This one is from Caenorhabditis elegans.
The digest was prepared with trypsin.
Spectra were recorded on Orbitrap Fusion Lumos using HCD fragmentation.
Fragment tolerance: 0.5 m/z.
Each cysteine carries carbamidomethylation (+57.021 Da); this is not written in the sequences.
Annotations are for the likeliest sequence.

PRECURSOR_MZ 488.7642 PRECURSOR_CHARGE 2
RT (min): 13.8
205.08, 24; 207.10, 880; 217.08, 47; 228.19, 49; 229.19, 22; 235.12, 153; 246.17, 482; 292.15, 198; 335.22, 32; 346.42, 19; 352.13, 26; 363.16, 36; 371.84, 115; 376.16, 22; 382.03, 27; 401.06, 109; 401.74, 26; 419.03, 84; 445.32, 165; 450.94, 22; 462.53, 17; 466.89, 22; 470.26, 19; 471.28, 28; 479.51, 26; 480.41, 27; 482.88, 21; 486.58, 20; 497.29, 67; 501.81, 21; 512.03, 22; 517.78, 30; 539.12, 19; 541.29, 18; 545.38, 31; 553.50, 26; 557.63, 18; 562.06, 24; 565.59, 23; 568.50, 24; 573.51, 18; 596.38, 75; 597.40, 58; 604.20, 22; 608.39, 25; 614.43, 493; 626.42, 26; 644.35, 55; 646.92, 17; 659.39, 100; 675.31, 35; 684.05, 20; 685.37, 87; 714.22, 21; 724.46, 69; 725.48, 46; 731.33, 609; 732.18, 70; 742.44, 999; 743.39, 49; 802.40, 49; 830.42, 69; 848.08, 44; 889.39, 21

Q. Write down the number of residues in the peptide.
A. Number of residues: 9.

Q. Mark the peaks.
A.
246.17,y2+ +VK
614.43,y5+ +PRD
685.37,y6+ +A
742.44,y7+ +G
371.84,y7++
445.32,y8++ +F
235.12,b2+ +SF
292.15,b3+ +G
363.16,b4+ +A
731.33,b7+ +PRD
830.42,b8+ +V
228.19,y2-H2O+
596.38,y5-H2O+
724.46,y7-H2O+
217.08,b2-H2O+
207.10,a2+
335.22,a4+
802.40,a8+
732.18,b7+ iso1
743.39,y7+ iso1

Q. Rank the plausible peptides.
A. SFGAPRDVK
ID confidence: confident

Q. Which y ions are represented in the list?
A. y2, y5, y6, y7 and y8.

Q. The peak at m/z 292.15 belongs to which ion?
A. m/z 292.15 corresponds to b3+, i.e. the first 3 residues (SFG), charge 1+.

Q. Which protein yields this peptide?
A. Protein unc-87 (unc-87, P37806), residues 534 to 542.

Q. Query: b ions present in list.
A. b2, b3, b4, b7 and b8.